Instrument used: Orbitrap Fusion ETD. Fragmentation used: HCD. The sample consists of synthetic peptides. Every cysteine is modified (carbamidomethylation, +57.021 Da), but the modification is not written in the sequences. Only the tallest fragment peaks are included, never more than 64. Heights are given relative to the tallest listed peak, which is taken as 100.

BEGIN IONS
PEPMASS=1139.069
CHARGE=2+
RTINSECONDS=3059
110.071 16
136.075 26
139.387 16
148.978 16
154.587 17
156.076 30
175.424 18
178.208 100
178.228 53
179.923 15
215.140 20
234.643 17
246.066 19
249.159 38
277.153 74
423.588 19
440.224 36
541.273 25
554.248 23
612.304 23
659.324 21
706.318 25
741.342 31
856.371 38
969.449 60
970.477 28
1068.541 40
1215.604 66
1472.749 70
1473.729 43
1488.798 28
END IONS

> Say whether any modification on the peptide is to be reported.
None to report.

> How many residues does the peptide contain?
A total of 22 residues.

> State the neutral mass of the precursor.
Neutral mass: 2276.123 Da; formula: (m/z − 1.00728) × 2.

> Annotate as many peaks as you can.
156.076 y1, 440.224 y4, 541.273 y5, 612.304 y6, 741.342 y7, 856.371 y8, 969.449 y9, 1068.541 y10, 1215.604 y11, 1472.749 y14, 277.153 b2, 659.324 b6-H2O, 249.159 a2, 215.140 int. LT, 110.071 imm(H), 136.075 imm(Y), 1473.729 y14 13C

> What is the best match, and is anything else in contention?
YLLTGEGAGTVFVIDEATGNIH, probability 0.99

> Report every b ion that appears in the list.
b2.

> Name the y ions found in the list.
y1, y4, y5, y6, y7, y8, y9, y10, y11 and y14.